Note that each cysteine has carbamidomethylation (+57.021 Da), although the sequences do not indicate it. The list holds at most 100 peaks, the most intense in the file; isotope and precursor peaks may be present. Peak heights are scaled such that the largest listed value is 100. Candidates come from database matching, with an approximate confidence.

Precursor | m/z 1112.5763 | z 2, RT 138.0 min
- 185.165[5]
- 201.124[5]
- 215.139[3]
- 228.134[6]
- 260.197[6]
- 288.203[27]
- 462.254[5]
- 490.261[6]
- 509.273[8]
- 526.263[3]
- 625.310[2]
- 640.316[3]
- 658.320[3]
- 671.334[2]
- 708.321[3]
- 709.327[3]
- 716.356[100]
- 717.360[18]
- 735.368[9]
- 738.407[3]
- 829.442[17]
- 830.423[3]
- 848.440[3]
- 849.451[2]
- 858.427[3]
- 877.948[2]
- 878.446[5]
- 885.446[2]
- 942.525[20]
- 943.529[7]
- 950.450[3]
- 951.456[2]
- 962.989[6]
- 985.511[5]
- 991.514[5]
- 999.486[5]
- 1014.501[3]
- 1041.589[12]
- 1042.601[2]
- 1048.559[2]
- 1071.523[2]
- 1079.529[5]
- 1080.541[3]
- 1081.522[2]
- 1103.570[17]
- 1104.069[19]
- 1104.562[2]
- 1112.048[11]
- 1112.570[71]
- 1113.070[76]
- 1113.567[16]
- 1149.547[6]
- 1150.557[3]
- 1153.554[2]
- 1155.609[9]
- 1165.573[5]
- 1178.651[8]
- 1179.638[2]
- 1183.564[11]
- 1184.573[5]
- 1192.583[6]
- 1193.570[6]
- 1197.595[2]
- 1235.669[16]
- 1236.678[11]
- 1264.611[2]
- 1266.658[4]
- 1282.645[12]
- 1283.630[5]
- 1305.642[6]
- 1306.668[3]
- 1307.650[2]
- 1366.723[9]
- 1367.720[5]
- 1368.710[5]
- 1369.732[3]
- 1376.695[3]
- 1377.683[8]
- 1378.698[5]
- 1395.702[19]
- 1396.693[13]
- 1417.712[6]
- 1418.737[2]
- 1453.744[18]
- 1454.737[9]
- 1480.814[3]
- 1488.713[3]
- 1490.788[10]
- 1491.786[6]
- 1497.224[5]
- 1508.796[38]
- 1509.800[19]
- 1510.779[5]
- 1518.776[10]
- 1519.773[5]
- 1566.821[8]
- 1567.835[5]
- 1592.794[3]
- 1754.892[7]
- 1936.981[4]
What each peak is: y2 +LR = 288.203 | y4 +SD = 490.261 | y6 +PQ[Deamidated] = 716.356 | y7 +I = 829.442 | y8 +L = 942.525 | y9 +V = 1041.589 | y10 +H = 1178.651 | y11 +G = 1235.669 | y12 +M = 1366.723 | y13 +S = 1453.744 | y14 +L = 1566.821 | y16 +GM = 1754.892 | y16++ = 877.948 | y18++ +GL = 962.989 | y19++ +G = 991.514 | b7 = 658.320 | b9 +LS = 858.427 | b12 +MGH = 1183.564 | b14 +VL = 1395.702 | b15 +I = 1508.796 | b6-H2O = 509.273 | b7-H2O = 640.316 | b13-H2O = 1264.611 | b14-H2O = 1377.683 | b15-H2O = 1490.788 | a2 = 215.139 | a14 = 1367.720 | precursor-H2O++ = 1103.570 | precursor++ = 1112.570 | int(LS) = 201.124 | int(LGG) = 228.134 | y6 iso1 = 717.360 | y16++ iso1 = 878.446 | y8 iso1 = 943.529 | y9 iso1 = 1042.601 | precursor-H2O++ iso1 = 1104.069 | precursor-H2O++ iso2 = 1104.562 | precursor++ iso1 = 1113.070 | precursor++ iso2 = 1113.567 | b12 iso1 = 1184.573 | y11 iso1 = 1236.678 | b14-H2O iso1 = 1378.698 | b14 iso1 = 1396.693 | y13 iso1 = 1454.737 | b15-H2O iso1 = 1491.786 | b15 iso1 = 1509.800 | y14 iso1 = 1567.835
Rank 1: ELGGLGMLSMGHVLIPQ[Deamidated]SDLR
Conf.: almost certain
Modified residues: deamidation on Q17
Molecular formula: C96H162N26O30S2
Precursor error: -0.5 ppm
Protein: Pre-mRNA-processing-splicing factor 8 (PRPF8, Q6P2Q9)
Position in protein: 1321-1341
Measured neutral mass: 2223.138 Da
Residues whose order the peaks leave open: E1-L2, G4-L5, G6-M7, P16-Q17, S18-D19, L20-R21

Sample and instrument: Species: Homo sapiens. Proteins were proteolysed with trypsin. Fragmentation was done with HCD.